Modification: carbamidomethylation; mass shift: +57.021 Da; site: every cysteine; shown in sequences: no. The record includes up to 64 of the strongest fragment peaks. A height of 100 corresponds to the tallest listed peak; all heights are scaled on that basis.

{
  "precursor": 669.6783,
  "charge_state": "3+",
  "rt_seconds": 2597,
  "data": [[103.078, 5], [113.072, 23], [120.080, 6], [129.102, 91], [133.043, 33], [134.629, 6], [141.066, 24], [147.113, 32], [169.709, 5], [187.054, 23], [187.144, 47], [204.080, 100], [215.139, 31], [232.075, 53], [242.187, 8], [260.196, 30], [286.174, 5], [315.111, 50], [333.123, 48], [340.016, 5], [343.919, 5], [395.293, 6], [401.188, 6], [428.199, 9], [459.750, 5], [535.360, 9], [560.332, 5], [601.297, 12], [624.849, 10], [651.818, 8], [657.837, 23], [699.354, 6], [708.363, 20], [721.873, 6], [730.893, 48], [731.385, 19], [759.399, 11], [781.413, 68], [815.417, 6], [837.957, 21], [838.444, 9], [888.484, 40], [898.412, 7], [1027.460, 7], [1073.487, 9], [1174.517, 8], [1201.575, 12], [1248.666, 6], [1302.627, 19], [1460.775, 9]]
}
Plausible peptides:
#1 CATITPDEARVEEFKLK, probability 0.99
PTMs: only the fixed ones; Theoretical neutral mass: 2006.0143 Da; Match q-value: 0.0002; Measured neutral mass: 2006.013 Da; Stretches of unproven order: C1-A2, P6-D7, A9-E13, F14-K15
Ion assignments:
m/z 204.080: a2
m/z 129.102: y1-H2O
m/z 781.413: y13^2
m/z 232.075: b2
m/z 315.111: b3-H2O
m/z 333.123: b3
m/z 730.893: y12^2
m/z 187.144: int TI-CO
m/z 888.484: y15^2
m/z 133.043: a1
m/z 147.113: y1
m/z 215.139: int TI
m/z 260.196: y2
m/z 837.957: y14^2
m/z 624.849: y10^2
m/z 1460.775: y12
m/z 535.360: y4
m/z 428.199: b4-H2O
m/z 242.187: y2-H2O
m/z 120.080: F immonium
m/z 560.332: y9^2
m/z 286.174: int ATI

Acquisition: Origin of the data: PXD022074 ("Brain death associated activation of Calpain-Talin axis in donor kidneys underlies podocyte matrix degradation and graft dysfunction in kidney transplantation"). The sample analysed here came from Homo sapiens. The sample: run type: fraction series; material: kidney cortex biopsy, pooled; fraction: gel slice 15. The protein sample was treated with trypsin for digestion. The instrument used was Q Exactive HF.